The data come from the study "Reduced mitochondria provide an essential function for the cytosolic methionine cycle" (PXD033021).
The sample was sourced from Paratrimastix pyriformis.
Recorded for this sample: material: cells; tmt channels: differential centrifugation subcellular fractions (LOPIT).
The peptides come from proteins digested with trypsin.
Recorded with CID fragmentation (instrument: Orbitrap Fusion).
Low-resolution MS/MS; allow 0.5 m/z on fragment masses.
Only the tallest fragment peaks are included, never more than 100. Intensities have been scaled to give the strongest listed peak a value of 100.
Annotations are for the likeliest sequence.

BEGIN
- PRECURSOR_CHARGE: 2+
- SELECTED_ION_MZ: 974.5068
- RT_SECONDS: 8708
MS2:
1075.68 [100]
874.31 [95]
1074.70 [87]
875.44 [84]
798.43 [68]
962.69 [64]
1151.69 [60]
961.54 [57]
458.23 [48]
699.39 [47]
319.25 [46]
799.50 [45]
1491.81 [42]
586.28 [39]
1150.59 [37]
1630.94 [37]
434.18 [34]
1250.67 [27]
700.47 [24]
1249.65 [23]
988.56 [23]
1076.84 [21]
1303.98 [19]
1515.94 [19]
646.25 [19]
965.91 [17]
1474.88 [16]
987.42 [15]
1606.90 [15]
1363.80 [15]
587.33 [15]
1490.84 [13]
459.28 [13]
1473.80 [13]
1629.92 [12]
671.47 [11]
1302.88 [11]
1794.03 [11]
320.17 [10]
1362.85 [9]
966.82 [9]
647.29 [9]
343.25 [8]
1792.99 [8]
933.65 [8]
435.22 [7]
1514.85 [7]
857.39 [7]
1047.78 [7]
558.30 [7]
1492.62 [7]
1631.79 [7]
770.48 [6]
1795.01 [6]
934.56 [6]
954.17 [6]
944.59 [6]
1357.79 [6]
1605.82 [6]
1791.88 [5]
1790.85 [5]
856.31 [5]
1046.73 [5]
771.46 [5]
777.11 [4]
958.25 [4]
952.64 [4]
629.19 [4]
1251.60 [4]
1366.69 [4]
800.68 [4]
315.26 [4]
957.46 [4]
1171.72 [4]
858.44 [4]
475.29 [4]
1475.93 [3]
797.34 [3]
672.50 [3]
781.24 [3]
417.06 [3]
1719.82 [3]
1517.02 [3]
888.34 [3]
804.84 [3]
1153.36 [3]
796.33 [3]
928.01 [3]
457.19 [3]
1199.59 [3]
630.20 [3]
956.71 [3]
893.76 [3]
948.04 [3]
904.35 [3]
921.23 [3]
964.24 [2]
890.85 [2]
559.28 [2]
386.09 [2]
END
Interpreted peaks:
319.25 y3 +GSR
434.18 y4 +D
646.25 y6 +PD
874.31 y8 +PM
987.42 y9 +I
1150.59 y10 +Y
1249.65 y11 +V
1490.84 y13 +QL
1605.82 y14 +D
343.25 b1 +[TMT6plex]-L
458.23 b2 +D
586.28 b3 +Q
699.39 b4 +L
798.43 b5 +V
961.54 b6 +Y
1074.70 b7 +I
1171.72 b8 +P
1302.88 b9 +M
1514.85 b11 +PD
1629.92 b12 +D
417.06 y4-NH3
629.19 y6-NH3
856.31 y8-H2O
857.39 y8-NH3
944.59 b6-NH3
315.26 a1
558.30 a3
671.47 a4
770.48 a5
933.65 a6
435.22 y4 iso1
459.28 b2 iso1
587.33 b3 iso1
647.29 y6 iso1
700.47 b4 iso1
799.50 b5 iso1
858.44 y8-NH3 iso1
Interpretation: [TMT6plex]-LDQLVYIPMPDDGSR [99%]
Elemental formula: C83[13C]4H139N20[15N]O27S
Monoisotopic mass: 1946.9975 Da
Matched intensity: 52%
From protein: Cell division control protein 48 E (PAPYR_6990, A0ABQ8UE22)
Residues: 705-719
Observed mass: 1946.999 Da
Order not fixed by the main ion series: P10-D11, G13-R15